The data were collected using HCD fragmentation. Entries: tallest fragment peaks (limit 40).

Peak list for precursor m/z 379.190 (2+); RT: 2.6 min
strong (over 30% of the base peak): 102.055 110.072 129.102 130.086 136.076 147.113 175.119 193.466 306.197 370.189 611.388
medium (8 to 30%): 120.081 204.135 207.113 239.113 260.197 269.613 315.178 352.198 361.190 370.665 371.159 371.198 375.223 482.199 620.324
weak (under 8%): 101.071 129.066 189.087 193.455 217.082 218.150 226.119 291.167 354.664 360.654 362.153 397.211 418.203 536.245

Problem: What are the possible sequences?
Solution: HC[Carbamidomethyl]KAGGK, probability 0.95

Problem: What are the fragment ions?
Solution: 110.072 [Imm-H], 129.102 [y1-H2O], 147.113 [y1], 130.086 [y1-NH3], 370.189 [precursor-H2O^2], 620.324 [y6], 204.135 [y2], 536.245 [b5-H2O]

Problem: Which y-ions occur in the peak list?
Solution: y1, y2 and y6.

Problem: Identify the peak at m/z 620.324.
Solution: m/z 620.324, ion y6, the last 6 residues (CKAGGK), charge 1+.